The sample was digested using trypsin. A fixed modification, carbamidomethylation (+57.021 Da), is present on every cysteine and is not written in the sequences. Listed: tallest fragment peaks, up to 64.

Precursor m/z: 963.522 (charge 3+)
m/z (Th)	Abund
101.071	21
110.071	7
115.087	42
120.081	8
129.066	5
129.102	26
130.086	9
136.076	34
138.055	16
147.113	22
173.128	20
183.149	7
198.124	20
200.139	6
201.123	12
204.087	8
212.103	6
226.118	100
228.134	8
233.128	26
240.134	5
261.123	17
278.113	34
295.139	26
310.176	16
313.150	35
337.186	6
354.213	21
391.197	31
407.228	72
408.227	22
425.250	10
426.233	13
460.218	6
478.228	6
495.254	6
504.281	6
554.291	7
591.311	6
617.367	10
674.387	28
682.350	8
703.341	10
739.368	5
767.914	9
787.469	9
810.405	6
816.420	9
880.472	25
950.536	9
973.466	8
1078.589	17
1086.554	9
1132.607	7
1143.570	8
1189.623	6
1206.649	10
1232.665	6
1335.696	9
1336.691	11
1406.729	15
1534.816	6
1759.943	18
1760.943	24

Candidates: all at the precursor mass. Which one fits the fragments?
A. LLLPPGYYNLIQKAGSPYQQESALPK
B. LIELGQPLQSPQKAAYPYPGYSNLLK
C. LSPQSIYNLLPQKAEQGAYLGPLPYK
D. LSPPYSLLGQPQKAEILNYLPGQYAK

Pick C, LSPQSIYNLLPQKAEQGAYLGPLPYK.

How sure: 0.99
Assigned peaks: [(407.228, "y3"), (313.150, "internal-SPQ"), (136.076, "Imm-Y"), (391.197, "internal-IYN"), (674.387, "y6"), (295.139, "internal-SPQ-H2O"), (129.102, "y1-H2O"), (880.472, "y16++"), (1760.943, "y16 iso1"), (408.227, "b4-H2O"), (147.113, "y1"), (354.213, "internal-PQK"), (101.071, "Imm-Q"), (173.128, "a2"), (1759.943, "y16"), (1078.589, "y10"), (310.176, "y2"), (1406.729, "y13"), (426.233, "b4"), (201.123, "b2"), (1336.691, "y12 iso1"), (617.367, "y5"), (1206.649, "y11"), (425.250, "internal-PQKA"), (703.341, "internal-PQSIYN"), (950.536, "y8"), (767.914, "y14++"), (787.469, "y7"), (1335.696, "y12"), (130.086, "y1-NH3"), (682.350, "internal-PQKAEQ"), (554.291, "internal-PQKAE"), (504.281, "internal-IYNL"), (1232.665, "b23-H2O++"), (495.254, "b5-H2O"), (478.228, "internal-SIYN"), (1189.623, "y11-NH3"), (1534.816, "y14")]